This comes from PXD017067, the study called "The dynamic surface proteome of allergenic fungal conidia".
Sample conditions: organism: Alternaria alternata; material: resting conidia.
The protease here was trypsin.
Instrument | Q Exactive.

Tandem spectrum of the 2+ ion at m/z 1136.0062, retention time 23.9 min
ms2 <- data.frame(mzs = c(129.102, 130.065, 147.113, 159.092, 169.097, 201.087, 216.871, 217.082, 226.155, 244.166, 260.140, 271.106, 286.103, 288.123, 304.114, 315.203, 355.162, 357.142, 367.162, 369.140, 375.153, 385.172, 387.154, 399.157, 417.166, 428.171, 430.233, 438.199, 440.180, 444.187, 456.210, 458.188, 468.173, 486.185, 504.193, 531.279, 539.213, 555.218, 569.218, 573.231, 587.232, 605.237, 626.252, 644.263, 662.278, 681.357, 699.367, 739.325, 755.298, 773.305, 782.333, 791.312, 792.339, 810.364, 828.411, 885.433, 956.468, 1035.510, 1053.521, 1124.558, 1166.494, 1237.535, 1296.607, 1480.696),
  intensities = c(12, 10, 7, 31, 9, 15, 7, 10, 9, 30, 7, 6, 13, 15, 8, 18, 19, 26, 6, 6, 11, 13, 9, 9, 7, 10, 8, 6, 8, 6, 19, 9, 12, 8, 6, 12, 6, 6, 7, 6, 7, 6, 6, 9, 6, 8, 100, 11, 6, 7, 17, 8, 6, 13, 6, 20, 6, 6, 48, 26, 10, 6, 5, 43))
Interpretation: WTSSEAEPSGDAPAGEPATDAPK
Confidence: firm, 99%
PTMs: none; Elemental formula: C96H143N25O39; Cleavages seen: 14 of 22; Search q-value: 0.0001; Protein match: 14-3-3 protein (AA0117_g9340, A0A177D869); Location: 230-252; Observed mass: 2269.998 Da
Interpreted peaks: 129.102 y1-H2O; 147.113 y1; 159.092 Imm-W; 169.097 int(AP); 201.087 int(EA); 217.082 int(SE); 226.155 y2-H2O; 244.166 y2; 260.140 a2; 286.103 int(SSE-H2O); 304.114 int(SSE); 315.203 y3; 355.162 int(DAPA); 357.142 int(PSGD); 375.153 int(SSEA); 385.172 int(AEPS); 430.233 y4; 444.187 b4-H2O; 456.210 int(PATDA); 531.279 y5; 573.231 b5-H2O; 644.263 b6-H2O; 662.278 b6; 681.357 y7-H2O; 699.367 y7; 773.305 b7-H2O; 828.411 y8; 885.433 y9; 956.468 y10; 1035.510 y11-H2O; 1053.521 y11; 1124.558 y12; 1296.607 y14; 1480.696 y16